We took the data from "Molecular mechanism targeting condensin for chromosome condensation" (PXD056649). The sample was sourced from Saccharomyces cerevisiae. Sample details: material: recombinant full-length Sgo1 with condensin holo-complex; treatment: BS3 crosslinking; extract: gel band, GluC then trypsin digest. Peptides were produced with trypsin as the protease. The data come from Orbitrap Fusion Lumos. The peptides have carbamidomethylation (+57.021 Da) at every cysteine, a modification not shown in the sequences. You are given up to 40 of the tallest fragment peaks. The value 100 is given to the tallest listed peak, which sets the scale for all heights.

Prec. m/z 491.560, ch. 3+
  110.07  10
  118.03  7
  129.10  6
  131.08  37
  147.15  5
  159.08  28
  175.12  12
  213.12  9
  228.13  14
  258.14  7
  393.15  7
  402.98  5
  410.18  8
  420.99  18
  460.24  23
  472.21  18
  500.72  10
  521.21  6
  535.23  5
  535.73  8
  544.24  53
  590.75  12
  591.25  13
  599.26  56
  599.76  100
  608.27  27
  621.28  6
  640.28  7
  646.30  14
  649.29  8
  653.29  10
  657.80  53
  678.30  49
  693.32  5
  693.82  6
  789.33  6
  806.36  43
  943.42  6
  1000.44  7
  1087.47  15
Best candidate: SAVQSGHQGSNNMR (very high)
PTMs: none | Calculated monoisotopic mass: 1471.6586 Da | Bond coverage: 10 of 13 | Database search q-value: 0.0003 | From protein: Glutamate decarboxylase (GAD1, Q04792) | Protein's organism: Saccharomyces cerevisiae | Precursor neutral mass: 1471.658 Da
Identified fragments: 175.12 y1; 621.28 y5; 678.30 y6; 806.36 y7; 943.42 y8; 472.21 y8^2; 1000.44 y9; 500.72 y9^2; 1087.47 y10; 544.24 y10^2; 608.27 y11^2; 657.80 y12^2; 693.32 y13^2; 159.08 b2; 258.14 b3; 789.33 y7-NH3; 535.23 y10-H2O^2; 535.73 y10-NH3^2; 599.26 y11-H2O^2; 599.76 y11-NH3^2; 649.29 y12-NH3^2; 131.08 a2; 228.13 internal VQ; 410.18 internal QSGH; 110.07 H immonium; 693.82 y13^2 M+1